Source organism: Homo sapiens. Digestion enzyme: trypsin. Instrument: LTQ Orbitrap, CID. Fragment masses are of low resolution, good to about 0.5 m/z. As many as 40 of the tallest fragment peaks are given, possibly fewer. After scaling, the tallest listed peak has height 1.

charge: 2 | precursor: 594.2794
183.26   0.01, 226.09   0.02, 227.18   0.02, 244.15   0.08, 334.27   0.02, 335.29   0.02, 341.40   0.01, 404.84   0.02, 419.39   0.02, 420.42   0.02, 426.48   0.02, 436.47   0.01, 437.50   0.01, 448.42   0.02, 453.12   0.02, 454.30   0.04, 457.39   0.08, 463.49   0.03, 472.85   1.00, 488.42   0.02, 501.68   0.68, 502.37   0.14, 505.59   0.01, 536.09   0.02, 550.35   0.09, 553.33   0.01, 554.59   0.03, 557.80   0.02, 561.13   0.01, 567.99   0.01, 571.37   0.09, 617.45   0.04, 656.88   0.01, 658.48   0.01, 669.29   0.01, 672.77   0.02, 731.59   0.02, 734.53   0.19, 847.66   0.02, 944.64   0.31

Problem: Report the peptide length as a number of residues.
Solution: 10 amino acid residues.

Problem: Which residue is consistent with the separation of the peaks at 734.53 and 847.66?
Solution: Spacing 113.13 -> leucine or isoleucine (L/I), residue mass 113.08.

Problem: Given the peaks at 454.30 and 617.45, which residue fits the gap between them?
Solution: They sit 163.15 apart, and that matches tyrosine (Y) (residue mass 163.06).

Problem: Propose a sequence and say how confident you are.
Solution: DQPIYNPGQR
Assignment confidence: 99%

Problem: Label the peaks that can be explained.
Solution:
  457.39 y4
  571.37 y5
  734.53 y6
  847.66 y7
  944.64 y8
  472.85 y8++
  244.15 b2
  454.30 b4
  617.45 b5
  731.59 b6
  554.59 y5-NH3
  226.09 b2-H2O

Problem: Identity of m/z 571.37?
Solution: The signal at m/z 571.37 corresponds to y5, namely the last 5 residues (NPGQR), charge 1+.

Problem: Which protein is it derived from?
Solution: Complement C4-A (C4A, P0C0L4), residues 146 to 155 (other genes whose proteins hold it: 1).